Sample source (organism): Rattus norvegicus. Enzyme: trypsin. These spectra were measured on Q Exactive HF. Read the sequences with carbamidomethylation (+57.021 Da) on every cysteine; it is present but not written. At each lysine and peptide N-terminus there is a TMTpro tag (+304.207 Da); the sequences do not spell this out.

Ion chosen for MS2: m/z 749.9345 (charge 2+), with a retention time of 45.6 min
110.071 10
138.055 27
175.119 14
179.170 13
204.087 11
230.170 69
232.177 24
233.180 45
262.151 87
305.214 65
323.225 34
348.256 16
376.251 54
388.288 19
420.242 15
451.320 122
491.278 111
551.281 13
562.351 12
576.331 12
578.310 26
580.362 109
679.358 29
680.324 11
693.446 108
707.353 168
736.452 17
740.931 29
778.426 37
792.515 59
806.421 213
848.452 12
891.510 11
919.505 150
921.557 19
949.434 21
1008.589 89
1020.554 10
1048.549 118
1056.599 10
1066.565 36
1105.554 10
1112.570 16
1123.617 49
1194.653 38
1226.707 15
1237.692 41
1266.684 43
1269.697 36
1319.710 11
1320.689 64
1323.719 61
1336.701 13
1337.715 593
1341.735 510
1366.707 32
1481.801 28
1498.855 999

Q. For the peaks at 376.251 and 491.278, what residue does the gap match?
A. That is a gap of 115.027, so it matches aspartate (D) (residue mass 115.027).

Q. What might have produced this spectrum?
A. ADSEVIEK
ID confidence: very high, 99%

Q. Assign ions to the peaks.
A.
- y1, 451.320
- y2, 580.362
- y3, 693.446
- y4, 792.515
- y5, 921.557
- y6, 1008.589
- y7, 1123.617
- b1, 376.251
- b2, 491.278
- b3, 578.310
- b4, 707.353
- b5, 806.421
- b6, 919.505
- b7, 1048.549
- y2-H2O, 562.351
- a1, 348.256
- a4, 679.358
- a5, 778.426
- a6, 891.510
- a7, 1020.554
- precursor-H2O²⁺, 740.931
- precursor, 1498.855
- intact tag, 305.214

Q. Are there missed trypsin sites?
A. No site was missed.